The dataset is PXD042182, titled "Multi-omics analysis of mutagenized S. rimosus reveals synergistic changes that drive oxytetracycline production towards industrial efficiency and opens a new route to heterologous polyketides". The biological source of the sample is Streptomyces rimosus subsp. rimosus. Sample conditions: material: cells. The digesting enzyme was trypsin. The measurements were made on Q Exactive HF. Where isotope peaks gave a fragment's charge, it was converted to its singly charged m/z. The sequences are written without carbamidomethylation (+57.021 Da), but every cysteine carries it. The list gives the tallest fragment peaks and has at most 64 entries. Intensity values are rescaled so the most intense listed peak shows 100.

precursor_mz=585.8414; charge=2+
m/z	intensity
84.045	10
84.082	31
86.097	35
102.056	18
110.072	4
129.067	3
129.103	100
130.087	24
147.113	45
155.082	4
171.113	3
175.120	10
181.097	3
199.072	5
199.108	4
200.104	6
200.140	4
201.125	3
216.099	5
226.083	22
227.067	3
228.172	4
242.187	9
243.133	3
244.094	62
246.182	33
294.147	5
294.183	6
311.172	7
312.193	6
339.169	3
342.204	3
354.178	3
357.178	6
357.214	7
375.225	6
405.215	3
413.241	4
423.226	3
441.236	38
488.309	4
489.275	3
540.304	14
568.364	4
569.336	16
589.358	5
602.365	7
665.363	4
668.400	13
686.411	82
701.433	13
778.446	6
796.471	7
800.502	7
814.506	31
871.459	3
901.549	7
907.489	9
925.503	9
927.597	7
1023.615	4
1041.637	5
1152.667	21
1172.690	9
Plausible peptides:
1. ENIKPTLEVK, secure, 99%
PTMs: none; Error: +2.3 ppm; Share of listed intensity explained: 81%; Bond coverage: 9 of 9; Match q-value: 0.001; Source protein: Small ribosomal subunit protein uS7 (rpsG, A0ABY3Z3I8); Organism: Streptomyces rimosus; Measured neutral mass: 1169.668 Da; Peptide ends: one end was not made by the enzyme
Peak annotations: 84.045 imm(E-H2O), 84.082 imm(K-NH3), 86.097 imm(L/I), 102.056 a1, 129.103 y1-H2O, 130.087 y1-NH3, 147.113 y1, 171.113 int PT-CO, 181.097 int PT-H2O, 199.108 int PT, 216.099 a2, 226.083 b2-H2O, 227.067 b2-NH3, 228.172 y2-H2O, 242.187 int IK, 243.133 int LE, 244.094 b2, 246.182 y2, 294.183 int PTL-H2O, 312.193 int PTL, 339.169 b3-H2O, 342.204 int LEV, 357.178 b3, 357.214 y3-H2O, 375.225 y3, 441.236 int PTLE, 488.309 y4, 540.304 int PTLEV, 589.358 y5, 665.363 b6-H2O, 668.400 y6-H2O, 686.411 y6, 778.446 b7-H2O, 814.506 y7, 907.489 b8-H2O, 925.503 b8, 927.597 y8, 1023.615 y9-H2O, 1041.637 y9